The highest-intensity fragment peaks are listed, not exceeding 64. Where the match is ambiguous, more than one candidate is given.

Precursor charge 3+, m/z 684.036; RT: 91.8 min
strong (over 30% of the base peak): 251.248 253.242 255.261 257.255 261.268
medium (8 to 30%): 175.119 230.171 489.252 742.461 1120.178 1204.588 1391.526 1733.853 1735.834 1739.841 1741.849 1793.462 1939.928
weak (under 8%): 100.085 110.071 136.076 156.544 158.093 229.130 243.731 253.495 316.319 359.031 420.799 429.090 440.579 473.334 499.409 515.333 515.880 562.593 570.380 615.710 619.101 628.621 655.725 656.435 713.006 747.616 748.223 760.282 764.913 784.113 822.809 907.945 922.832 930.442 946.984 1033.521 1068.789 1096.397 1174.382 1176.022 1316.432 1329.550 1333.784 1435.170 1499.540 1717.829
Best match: [TMT6plex]-SGDK[TMT6plex]GNMC[Carbamidomethyl]NIGVIAR
Assignment confidence: 0.90
Modifications: a TMT 6/10/11-plex tag on the N-terminus, a TMT 6/10/11-plex tag on K4 and carbamidomethylation on C8
Share of listed intensity explained: 13%
Bond coverage: 6 of 14
Measured neutral mass: 2049.086 Da
Explained peaks: 175.119 -> y1; 515.333 -> y5; 742.461 -> y7; 1033.521 -> y9; 1204.588 -> y11; 489.252 -> b3; 158.093 -> y1-NH3; 229.130 -> y2-NH3; 230.171 -> cleaved tag

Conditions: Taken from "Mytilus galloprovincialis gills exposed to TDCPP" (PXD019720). The material is from Mytilus galloprovincialis. Conditions of this sample: run type: fraction series; material: gills; mixed conditions: control, solvent control (acetone) and TDCPP 10 µg/L at 7 and 28 days; extract: high pH reversed-phase peptide fraction; fraction: fraction 6. The proteins underwent trypsin digestion. Instrument: LTQ Orbitrap Elite.